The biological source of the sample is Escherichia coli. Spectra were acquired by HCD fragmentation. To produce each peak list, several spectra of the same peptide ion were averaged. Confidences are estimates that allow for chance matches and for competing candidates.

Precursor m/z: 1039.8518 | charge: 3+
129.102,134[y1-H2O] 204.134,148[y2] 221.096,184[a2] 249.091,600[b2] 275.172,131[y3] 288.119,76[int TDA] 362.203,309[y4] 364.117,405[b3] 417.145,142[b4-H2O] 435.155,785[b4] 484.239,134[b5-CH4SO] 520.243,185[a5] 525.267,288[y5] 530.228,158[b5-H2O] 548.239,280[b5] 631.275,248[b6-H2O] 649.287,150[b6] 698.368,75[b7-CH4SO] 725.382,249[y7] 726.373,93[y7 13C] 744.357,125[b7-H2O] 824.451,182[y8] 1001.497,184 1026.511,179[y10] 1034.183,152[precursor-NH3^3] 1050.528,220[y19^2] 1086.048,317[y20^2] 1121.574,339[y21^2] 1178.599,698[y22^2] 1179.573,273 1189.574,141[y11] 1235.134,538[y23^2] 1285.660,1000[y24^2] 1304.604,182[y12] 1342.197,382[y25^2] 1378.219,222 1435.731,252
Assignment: M(ox)TDALTLNAAVNNLLNKDYSDVSLYSAGK, confident
Modifications: oxidation on M1; Theoretical neutral mass: 3116.5336 Da; Matched intensity: 91%; Bonds covered: 18 of 28; Residues whose order the peaks leave open: M1-T2, V11-K17, S20-D21, S23-L24, G28-K29